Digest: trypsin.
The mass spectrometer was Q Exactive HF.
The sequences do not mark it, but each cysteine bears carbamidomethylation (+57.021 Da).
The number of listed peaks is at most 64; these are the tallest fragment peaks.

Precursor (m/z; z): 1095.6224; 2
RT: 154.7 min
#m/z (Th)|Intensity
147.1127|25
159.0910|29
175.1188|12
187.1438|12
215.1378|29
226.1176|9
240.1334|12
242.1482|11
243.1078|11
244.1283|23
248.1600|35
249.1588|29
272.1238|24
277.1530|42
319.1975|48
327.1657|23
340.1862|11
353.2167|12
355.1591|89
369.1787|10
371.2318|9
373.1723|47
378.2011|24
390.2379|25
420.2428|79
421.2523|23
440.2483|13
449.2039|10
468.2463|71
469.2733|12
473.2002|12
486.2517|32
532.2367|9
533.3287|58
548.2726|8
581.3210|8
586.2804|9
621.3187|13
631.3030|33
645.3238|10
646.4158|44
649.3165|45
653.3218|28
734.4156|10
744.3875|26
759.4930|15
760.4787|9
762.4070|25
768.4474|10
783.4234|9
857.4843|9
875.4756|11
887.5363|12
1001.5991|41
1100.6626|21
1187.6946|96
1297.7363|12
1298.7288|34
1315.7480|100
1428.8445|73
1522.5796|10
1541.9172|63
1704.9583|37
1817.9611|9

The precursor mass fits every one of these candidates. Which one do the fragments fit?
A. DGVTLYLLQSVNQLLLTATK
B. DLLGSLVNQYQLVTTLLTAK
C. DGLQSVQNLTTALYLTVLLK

The answer is DGVTLYLLQSVNQLLLTATK, option A. Counting the matched b and y ions gives 20 for A, 5 for B and 2 for C.

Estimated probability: 99%
Ions assigned:
m/z 147.1127: y1
m/z 187.1438: int(TL-CO)
m/z 215.1378: int(TL)
m/z 242.1482: int(LQ)
m/z 243.1078: int(NQ)
m/z 244.1283: a3
m/z 248.1600: y2
m/z 249.1588: int(LY-CO)
m/z 272.1238: b3
m/z 277.1530: int(LY)
m/z 319.1975: y3
m/z 355.1591: b4-H2O
m/z 373.1723: b4
m/z 378.2011: int(TLY)
m/z 390.2379: int(LYL)
m/z 420.2428: y4
m/z 468.2463: b5-H2O
m/z 469.2733: int(NQLL)
m/z 486.2517: b5
m/z 533.3287: y5
m/z 621.3187: a6
m/z 631.3030: b6-H2O
m/z 646.4158: y6
m/z 649.3165: b6
m/z 744.3875: b7-H2O
m/z 759.4930: y7
m/z 762.4070: b7
m/z 857.4843: b8-H2O
m/z 875.4756: b8
m/z 1001.5991: y9
m/z 1100.6626: y10
m/z 1187.6946: y11
m/z 1297.7363: y12-H2O
m/z 1298.7288: y12-NH3
m/z 1315.7480: y12
m/z 1428.8445: y13
m/z 1541.9172: y14
m/z 1704.9583: y15